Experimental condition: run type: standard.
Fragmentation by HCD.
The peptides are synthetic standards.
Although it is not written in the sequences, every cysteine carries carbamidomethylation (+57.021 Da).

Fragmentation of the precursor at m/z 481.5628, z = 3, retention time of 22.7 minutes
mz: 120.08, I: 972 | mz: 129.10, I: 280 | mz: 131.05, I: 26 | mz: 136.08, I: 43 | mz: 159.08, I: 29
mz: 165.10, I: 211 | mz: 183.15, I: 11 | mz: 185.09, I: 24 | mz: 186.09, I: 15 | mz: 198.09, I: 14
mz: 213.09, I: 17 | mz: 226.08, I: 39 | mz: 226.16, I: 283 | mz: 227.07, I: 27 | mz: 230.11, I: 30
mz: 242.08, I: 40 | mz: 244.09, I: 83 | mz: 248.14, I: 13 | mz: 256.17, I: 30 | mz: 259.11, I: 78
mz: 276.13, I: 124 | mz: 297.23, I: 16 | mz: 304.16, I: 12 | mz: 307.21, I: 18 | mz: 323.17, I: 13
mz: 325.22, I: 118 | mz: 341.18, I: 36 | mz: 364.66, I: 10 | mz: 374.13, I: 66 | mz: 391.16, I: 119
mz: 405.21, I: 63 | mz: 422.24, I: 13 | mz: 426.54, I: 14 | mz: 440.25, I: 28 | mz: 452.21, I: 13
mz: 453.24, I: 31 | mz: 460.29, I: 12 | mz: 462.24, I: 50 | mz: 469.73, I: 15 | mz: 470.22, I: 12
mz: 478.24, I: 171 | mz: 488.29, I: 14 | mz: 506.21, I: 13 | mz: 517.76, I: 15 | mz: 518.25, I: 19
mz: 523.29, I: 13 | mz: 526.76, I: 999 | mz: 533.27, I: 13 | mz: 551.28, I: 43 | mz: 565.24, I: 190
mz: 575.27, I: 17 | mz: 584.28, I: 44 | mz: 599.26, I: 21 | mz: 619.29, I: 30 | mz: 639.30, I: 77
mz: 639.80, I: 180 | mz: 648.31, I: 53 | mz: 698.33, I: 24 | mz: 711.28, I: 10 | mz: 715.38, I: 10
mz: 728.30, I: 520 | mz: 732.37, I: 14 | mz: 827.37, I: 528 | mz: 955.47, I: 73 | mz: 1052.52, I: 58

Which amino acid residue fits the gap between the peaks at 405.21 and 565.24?
Taking the difference yields 160.03, in agreement with cysteine (C) with carbamidomethylation, residue mass 160.03.

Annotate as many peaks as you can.
immonium F at 120.08; immonium Y at 136.08; int DP-CO at 185.09; int DP at 213.09; int PK at 226.16; int QD at 244.09; a2 at 248.14; b2-NH3 at 259.11; b2 at 276.13; y2 at 304.16; int PKV at 325.22; int DPK at 341.18; y5(2+) at 364.66; b3-NH3 at 374.13; b3 at 391.16; y3 at 405.21; int DPKV at 440.25; y7-NH3(2+) at 469.73; y7(2+) at 478.24; int PKVY at 488.29; y8-H2O(2+) at 517.76; y8-NH3(2+) at 518.25; y8(2+) at 526.76; y4 at 565.24; y9-H2O(2+) at 575.27; y9(2+) at 584.28; b10-NH3(2+) at 639.80; y5-NH3 at 711.28; b6 at 715.38; y5 at 728.30; y6 at 827.37; y7 at 955.47; y8 at 1052.52

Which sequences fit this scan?
FQDPKVYCTRE
Probability correct: 99%